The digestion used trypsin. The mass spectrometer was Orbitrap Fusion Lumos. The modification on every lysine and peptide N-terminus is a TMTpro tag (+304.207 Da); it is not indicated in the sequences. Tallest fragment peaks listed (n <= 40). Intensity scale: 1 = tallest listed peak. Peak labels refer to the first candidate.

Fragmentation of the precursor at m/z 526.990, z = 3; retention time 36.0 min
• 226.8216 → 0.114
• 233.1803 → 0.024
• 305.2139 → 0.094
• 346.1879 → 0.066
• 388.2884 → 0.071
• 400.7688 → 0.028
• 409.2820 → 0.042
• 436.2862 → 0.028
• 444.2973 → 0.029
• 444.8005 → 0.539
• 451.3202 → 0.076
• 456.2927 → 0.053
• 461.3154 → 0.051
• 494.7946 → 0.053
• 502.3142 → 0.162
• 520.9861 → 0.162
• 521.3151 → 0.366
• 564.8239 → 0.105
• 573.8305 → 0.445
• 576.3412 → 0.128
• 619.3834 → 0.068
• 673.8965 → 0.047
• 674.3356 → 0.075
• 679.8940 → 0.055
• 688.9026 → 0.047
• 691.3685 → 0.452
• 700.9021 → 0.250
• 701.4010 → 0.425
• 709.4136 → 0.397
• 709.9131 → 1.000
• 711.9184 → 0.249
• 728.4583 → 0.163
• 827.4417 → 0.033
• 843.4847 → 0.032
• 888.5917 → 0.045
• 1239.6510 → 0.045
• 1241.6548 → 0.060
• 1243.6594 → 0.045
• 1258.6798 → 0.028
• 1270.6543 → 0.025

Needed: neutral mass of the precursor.
In daltons, 1577.948, from (m/z − 1.00728) × 3.

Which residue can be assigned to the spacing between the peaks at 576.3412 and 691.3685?
The gap equals 115.0273 and corresponds to aspartate (D), which has a residue mass of 115.0269.

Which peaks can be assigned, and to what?
y1 451.3202, y4^2 409.2820, y5 888.5917, y5^2 444.8005, y6^2 502.3142, b1 461.3154, b2 576.3412, b3 691.3685, b3^2 346.1879, b7^2 564.8239, y4-17^2 400.7688, y5-17^2 436.2862, b3-17 674.3356, p-18^3 520.9861, p-17^3 521.3151, cleaved tag 305.2139

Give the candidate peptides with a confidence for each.
RDDAPLRK, 99%